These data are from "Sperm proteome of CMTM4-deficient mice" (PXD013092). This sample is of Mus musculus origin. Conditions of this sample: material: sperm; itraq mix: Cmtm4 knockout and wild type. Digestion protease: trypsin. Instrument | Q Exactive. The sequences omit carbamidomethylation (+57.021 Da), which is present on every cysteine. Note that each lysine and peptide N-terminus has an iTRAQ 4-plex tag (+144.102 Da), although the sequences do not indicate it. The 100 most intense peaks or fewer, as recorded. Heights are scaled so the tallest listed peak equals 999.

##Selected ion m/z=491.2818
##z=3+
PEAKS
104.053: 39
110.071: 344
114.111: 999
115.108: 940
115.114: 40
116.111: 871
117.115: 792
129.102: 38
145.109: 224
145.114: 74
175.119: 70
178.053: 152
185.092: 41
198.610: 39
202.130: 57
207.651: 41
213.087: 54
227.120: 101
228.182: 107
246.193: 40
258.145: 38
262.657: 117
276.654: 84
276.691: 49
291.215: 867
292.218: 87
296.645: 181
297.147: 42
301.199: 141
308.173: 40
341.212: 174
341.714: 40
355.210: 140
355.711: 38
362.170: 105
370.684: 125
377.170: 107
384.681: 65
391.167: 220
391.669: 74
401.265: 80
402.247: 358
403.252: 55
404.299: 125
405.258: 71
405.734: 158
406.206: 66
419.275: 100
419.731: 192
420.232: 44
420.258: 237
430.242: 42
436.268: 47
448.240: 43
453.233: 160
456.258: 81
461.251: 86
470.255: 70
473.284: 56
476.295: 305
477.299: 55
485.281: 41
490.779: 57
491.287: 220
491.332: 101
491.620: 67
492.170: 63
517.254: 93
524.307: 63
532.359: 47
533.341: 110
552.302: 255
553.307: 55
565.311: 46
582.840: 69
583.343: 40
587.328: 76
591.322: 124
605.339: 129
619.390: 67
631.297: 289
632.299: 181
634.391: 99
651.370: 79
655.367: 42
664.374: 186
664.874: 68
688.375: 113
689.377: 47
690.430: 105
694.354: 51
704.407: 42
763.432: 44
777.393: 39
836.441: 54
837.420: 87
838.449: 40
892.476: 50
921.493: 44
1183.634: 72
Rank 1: YKEETIEK [99%]
Calculated mass: 1470.8295 Da
Matched intensity: 51%
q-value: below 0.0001
Measured neutral mass: 1470.824 Da
Residues the ladder does not order: none
Interpreted peaks:
* 114.111 = tag reporter
* 115.108 = tag reporter
* 115.114 = tag reporter
* 116.111 = tag reporter
* 117.115 = tag reporter
* 145.109 = intact tag
* 291.215 = y1
* 292.218 = y1 iso1
* 308.173 = b1
* 355.210 = b3 2+
* 355.711 = b3 2+ iso1
* 402.247 = y2-H2O
* 403.252 = y2-H2O iso1
* 419.731 = b4 2+
* 420.232 = b4 2+ iso1
* 420.258 = y2
* 461.251 = b5-H2O 2+
* 470.255 = b5 2+
* 485.281 = prec-H2O 3+
* 491.287 = prec 3+
* 491.620 = prec 3+ iso1
* 533.341 = y3
* 582.840 = y7 2+
* 583.343 = y7 2+ iso1
* 591.322 = b7 2+
* 634.391 = y4
* 763.432 = y5
* 838.449 = b4
* 892.476 = y6
* 921.493 = b5-H2O